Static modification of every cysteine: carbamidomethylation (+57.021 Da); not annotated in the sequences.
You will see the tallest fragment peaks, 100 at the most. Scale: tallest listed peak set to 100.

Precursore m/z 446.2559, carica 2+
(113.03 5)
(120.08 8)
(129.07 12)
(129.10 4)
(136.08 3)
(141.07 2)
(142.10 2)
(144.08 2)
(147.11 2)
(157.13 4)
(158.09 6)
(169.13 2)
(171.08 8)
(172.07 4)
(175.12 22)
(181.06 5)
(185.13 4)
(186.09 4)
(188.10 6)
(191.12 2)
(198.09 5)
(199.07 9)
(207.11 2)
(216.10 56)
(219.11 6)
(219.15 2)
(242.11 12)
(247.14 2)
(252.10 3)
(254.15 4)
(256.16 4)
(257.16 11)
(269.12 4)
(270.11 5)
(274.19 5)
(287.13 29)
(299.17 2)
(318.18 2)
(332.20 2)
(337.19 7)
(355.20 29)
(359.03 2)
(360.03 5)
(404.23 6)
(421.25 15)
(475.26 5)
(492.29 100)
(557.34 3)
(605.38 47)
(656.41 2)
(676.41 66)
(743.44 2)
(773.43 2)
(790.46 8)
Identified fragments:
m/z 492.29: y4
m/z 676.41: y6
m/z 216.10: b2
m/z 605.38: y5
m/z 287.13: b3
m/z 175.12: y1
m/z 421.25: y3
m/z 257.16: y2-NH3
m/z 199.07: b2-NH3
m/z 790.46: y7
m/z 120.08: imm F
m/z 158.09: y1-NH3
m/z 404.23: y3-NH3
m/z 219.11: internal AF
m/z 188.10: a2
m/z 270.11: b3-NH3
m/z 274.19: y2
m/z 475.26: y4-NH3
m/z 198.09: b2-H2O
m/z 269.12: b3-H2O
m/z 157.13: internal AI-CO
m/z 186.09: internal NA
m/z 256.16: internal AIA
m/z 185.13: internal AI
m/z 773.43: y7-NH3
m/z 332.20: internal IAF
m/z 318.18: internal AFV
m/z 219.15: internal FV-CO
m/z 247.14: internal FV
m/z 191.12: internal AF-CO
m/z 299.17: internal NAI
Sequences that fit:
- TNAIAFVR [0.99]
PTMs: none | Theoretical neutral mass: 890.4974 Da | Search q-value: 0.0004

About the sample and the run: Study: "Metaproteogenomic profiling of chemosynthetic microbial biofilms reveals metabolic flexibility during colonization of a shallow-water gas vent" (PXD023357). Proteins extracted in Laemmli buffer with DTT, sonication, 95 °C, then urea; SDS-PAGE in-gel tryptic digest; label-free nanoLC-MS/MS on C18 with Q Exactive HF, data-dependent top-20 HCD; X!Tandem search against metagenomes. Recorded for this sample: organism: microbial mat metagenome (Epsilon- and Gammaproteobacteria); material: filamentous microbial biofilm; setting: shallow-water marine gas vent, about 3 m depth; extract: total protein, Laemmli buffer and urea, in-gel trypsin digest; method: label-free nanoLC-MS/MS, C18, Q Exactive HF, data-dependent acquisition. The protease here was trypsin.